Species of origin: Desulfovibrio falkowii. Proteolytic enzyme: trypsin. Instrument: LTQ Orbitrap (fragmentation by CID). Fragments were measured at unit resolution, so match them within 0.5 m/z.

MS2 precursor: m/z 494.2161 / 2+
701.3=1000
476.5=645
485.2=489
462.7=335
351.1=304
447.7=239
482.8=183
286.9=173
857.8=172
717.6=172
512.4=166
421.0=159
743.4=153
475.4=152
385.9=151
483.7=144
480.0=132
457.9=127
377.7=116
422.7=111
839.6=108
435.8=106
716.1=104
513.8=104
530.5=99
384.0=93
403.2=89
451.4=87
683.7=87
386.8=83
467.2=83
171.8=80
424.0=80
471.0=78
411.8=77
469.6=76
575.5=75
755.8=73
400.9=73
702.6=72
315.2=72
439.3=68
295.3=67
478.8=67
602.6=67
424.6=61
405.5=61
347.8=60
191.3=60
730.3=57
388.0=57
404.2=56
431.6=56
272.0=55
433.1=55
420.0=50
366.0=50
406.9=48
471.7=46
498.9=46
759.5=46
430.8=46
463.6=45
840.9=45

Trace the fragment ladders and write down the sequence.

Precursor: m/z 494.2161; charge: 2+; neutral mass: 986.418 Da.

Take water plus a proton (19.018) as the start and read the y series from the C-terminus:
y2 272.0: +253.0 = tentatively P + R, order unknown
y3 385.9: +113.9 = N
y? 701.3: +315.4 = tentatively E + W, order unknown
MH+ - last y ion: 286.1 = a stretch that the mass alone does not identify

Here is the b series, read from the N-terminus and starting from a proton (1.007):
b? 171.8: +170.8 = tentatively G + N, order unknown
b? 286.9: +115.1 = D
b? 384.0: +97.1 = P
b? 471.0: +87.0 = S
b? 716.1: +245.1 = tentatively A + C(+71.04), or M + N, order unknown
Gap between the last b ion and the whole peptide (MH+, less water): 253.3 = tentatively P + R, order unknown

Between the cleavages of b 471.0 and y 385.9, by the precursor mass: 131.5 = M

The steps fix [170.8]DPSMN[253.0], where a mass stands for residues that they leave open.

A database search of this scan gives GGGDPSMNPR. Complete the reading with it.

Gap 170.8 -> GGG (171.064)
Gap 253.0 -> PR (253.154)
Whole peptide: calculated 986.424 Da, measured 986.418.

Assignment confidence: 0.95
Fragment matches:
m/z 272.0: y(2)
m/z 385.9: y(3)
m/z 701.3: y(6)
m/z 351.1: y(6)++
m/z 171.8: b(3)
m/z 286.9: b(4)
m/z 384.0: b(5)
m/z 471.0: b(6)
m/z 716.1: b(8)
m/z 366.0: b(5)-H2O
m/z 485.2: precursor-H2O++